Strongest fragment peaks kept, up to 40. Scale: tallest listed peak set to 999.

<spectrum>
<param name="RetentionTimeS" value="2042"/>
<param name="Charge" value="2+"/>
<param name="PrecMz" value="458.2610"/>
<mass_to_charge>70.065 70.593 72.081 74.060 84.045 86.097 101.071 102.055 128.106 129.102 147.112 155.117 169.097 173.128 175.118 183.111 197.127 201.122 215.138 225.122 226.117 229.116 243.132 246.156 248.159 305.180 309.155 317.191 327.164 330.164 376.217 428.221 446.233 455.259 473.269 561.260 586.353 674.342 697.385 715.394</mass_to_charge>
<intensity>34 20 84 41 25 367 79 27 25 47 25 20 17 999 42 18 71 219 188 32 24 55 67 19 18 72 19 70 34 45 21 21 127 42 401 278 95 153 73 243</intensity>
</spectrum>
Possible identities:
1. TVQ[Deamidated]LPAGTK [confident, 99%]
Mods: deamidation on Q3
Chemical formula: C40H70N10O14
Share of listed intensity explained: 76%
Bonds covered: 7 of 8
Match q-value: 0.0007
Measured neutral mass: 914.507 Da
Residues the ladder does not order: T1-V2
Assignments:
70.07 → immonium P
72.08 → immonium V
74.06 → a1
86.10 → immonium L/I
129.10 → y1-H2O
147.11 → y1
169.10 → int(PA)
173.13 → a2
183.11 → b2-H2O
201.12 → b2
215.14 → int(Q[Deamidated]L-CO)
226.12 → int(PAG)
229.12 → int(VQ[Deamidated])
243.13 → int(Q[Deamidated]L)
248.16 → y2
305.18 → y3
327.16 → int(PAGT)
330.16 → b3
376.22 → y4
455.26 → y5-H2O
473.27 → y5
586.35 → y6
697.39 → y7-H2O
715.39 → y7

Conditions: Enzymatic digestion was performed using trypsin. Instrument and fragmentation method: Q Exactive Plus, HCD.